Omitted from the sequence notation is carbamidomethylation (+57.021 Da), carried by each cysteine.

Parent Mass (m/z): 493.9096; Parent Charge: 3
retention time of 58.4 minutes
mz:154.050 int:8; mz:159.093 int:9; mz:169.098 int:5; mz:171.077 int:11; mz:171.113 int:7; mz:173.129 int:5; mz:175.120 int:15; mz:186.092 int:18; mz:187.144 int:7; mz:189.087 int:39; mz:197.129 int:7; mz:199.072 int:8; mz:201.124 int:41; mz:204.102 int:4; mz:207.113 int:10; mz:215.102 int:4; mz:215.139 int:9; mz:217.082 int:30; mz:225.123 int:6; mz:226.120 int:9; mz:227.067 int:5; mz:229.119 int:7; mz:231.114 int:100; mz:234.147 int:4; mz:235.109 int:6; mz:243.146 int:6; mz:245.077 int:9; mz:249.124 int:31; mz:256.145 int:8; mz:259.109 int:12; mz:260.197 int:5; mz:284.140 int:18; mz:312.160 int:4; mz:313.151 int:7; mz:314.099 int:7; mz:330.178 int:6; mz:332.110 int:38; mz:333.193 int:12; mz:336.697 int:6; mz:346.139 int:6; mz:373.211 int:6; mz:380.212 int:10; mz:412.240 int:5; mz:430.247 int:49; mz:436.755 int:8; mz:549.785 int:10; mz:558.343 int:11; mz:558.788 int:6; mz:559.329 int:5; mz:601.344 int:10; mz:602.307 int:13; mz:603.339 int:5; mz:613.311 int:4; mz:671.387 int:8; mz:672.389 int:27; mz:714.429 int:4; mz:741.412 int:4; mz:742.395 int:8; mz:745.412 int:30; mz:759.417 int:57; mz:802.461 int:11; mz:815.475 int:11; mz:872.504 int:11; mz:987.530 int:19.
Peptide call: EFSEDISNKPWK
Certainty: very high
Close rivals: none close
Modified residues: none
Formula: C67H98N16O22
Bond coverage: 9 of 11
Protein: Beta-1,3-glucan-binding protein (Q9NL89)
Position in protein: 447-458
Taxon: Bombyx mori
Measured neutral mass: 1478.707 Da
Fragment assignments:
mz:154.050 int:8 [?]; mz:159.093 int:9 [imm W]; mz:169.098 int:5 [?]; mz:171.077 int:11 [?]; mz:171.113 int:7 [?]; mz:173.129 int:5 [?]; mz:175.120 int:15 [?]; mz:186.092 int:18 [?]; mz:187.144 int:7 [?]; mz:189.087 int:39 [?]; mz:197.129 int:7 [?]; mz:199.072 int:8 [?]; mz:201.124 int:41 [?]; mz:204.102 int:4 [?]; mz:207.113 int:10 [y3-NH3^2+]; mz:215.102 int:4 [?]; mz:215.139 int:9 [?]; mz:217.082 int:30 [?]; mz:225.123 int:6 [?]; mz:226.120 int:9 [?]; mz:227.067 int:5 [?]; mz:229.119 int:7 [?]; mz:231.114 int:100 [?]; mz:234.147 int:4 [?]; mz:235.109 int:6 [?]; mz:243.146 int:6 [?]; mz:245.077 int:9 [?]; mz:249.124 int:31 [a2]; mz:256.145 int:8 [?]; mz:259.109 int:12 [b2-H2O]; mz:260.197 int:5 [?]; mz:284.140 int:18 [?]; mz:312.160 int:4 [?]; mz:313.151 int:7 [?]; mz:314.099 int:7 [int. SED-H2O]; mz:330.178 int:6 [int. SNK]; mz:332.110 int:38 [int. SED]; mz:333.193 int:12 [y2]; mz:336.697 int:6 [y5^2+]; mz:346.139 int:6 [b3-H2O]; mz:373.211 int:6 [?]; mz:380.212 int:10 [y6^2+]; mz:412.240 int:5 [?]; mz:430.247 int:49 [y3]; mz:436.755 int:8 [y7^2+]; mz:549.785 int:10 [y9-H2O^2+]; mz:558.343 int:11 [y4]; mz:558.788 int:6 [y9^2+]; mz:559.329 int:5 [?]; mz:601.344 int:10 [?]; mz:602.307 int:13 [y10^2+]; mz:603.339 int:5 [?]; mz:613.311 int:4 [?]; mz:671.387 int:8 [?]; mz:672.389 int:27 [y5]; mz:714.429 int:4 [?]; mz:741.412 int:4 [y6-H2O]; mz:742.395 int:8 [y6-NH3]; mz:745.412 int:30 [?]; mz:759.417 int:57 [y6]; mz:802.461 int:11 [?]; mz:815.475 int:11 [?]; mz:872.504 int:11 [y7]; mz:987.530 int:19 [y8].

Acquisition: The material is from Bombyx mori. Conditions of this sample: material: whole animal; time: pupa, day 3 post-pupation; stage: pupa. The digestion used trypsin. Spectra were recorded on Orbitrap Exploris 480 using HCD fragmentation.